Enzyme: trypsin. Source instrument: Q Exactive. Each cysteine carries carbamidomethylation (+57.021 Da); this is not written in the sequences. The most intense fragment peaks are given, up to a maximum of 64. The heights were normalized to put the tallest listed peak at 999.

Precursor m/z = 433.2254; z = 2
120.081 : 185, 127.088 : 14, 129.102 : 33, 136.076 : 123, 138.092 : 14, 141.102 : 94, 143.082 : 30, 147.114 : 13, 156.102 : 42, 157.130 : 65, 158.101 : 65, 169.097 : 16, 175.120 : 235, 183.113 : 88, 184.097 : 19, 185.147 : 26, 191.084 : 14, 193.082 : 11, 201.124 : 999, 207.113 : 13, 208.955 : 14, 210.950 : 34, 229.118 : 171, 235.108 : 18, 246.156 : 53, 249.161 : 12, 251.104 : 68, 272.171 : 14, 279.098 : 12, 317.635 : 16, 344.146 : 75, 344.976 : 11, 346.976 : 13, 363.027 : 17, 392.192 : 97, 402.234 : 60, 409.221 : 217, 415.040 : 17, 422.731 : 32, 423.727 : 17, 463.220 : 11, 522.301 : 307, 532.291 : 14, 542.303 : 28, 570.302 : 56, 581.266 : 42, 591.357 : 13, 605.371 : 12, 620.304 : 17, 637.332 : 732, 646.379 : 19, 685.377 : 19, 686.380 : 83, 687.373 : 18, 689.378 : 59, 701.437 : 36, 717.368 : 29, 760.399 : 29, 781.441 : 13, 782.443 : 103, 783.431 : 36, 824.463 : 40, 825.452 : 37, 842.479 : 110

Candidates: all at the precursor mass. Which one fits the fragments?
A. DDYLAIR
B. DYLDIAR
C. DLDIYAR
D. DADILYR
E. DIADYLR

(C)

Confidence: 0.99
Fragment ions:
136.076  immonium Y
175.120  y1
201.124  a2
207.113  int YA-CO
229.118  b2
235.108  int YA
246.156  y2
344.146  b3
392.192  y3-NH3
409.221  y3
463.220  int DIYA
522.301  y4
637.332  y5